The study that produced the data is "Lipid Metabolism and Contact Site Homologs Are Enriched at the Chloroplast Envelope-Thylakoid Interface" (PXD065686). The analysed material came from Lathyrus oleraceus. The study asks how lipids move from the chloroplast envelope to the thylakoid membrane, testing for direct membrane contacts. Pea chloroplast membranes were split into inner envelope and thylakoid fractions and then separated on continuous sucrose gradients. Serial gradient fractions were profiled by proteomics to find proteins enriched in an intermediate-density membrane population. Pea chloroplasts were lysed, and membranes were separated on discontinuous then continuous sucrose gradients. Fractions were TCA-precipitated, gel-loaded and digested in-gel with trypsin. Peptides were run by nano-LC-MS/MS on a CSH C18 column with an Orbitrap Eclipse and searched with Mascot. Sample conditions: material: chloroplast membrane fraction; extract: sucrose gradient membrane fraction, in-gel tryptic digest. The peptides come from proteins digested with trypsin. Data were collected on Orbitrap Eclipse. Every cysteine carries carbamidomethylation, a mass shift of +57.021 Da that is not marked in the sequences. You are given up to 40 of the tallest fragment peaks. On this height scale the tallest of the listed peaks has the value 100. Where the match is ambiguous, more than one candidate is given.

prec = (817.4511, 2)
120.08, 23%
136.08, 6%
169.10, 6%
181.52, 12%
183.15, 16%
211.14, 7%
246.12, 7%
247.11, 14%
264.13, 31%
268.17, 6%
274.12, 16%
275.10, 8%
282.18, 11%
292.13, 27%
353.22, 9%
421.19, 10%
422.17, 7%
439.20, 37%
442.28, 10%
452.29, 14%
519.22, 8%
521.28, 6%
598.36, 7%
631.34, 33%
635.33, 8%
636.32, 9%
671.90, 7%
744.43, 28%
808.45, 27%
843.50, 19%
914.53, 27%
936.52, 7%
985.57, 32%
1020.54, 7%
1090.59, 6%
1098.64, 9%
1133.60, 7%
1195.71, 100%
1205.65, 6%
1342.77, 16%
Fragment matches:
631.34 → y6
744.43 → y7
843.50 → y8
914.53 → y9
985.57 → y10
1098.64 → y11
1195.71 → y12
598.36 → y12^2
1342.77 → y13
671.90 → y13^2
292.13 → b2
439.20 → b3
274.12 → b2-H2O
275.10 → b2-NH3
421.19 → b3-H2O
422.17 → b3-NH3
519.22 → b4-NH3
264.13 → a2
808.45 → prec-H2O^2
183.15 → int. PL-CO
211.14 → int. PL
282.18 → int. PLA
353.22 → int. PLAA
452.29 → int. PLAAV
521.28 → int. YFPL
120.08 → imm(F)
136.08 → imm(Y)
ID: QYFPLAAVIGQDAIK (prob. 99%)
PTMs: none; Precursor mass error: +0.1 ppm; Share of listed intensity explained: 84%; Bonds covered: 8 of 14; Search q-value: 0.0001; Source protein: Magnesium-chelatase subunit ChlD, chloroplastic (CHLD, O22437); Position in protein: 75-89; Neutral mass: 1632.888 Da; Order not shown by the fragments: Q1-Y2, G10-K15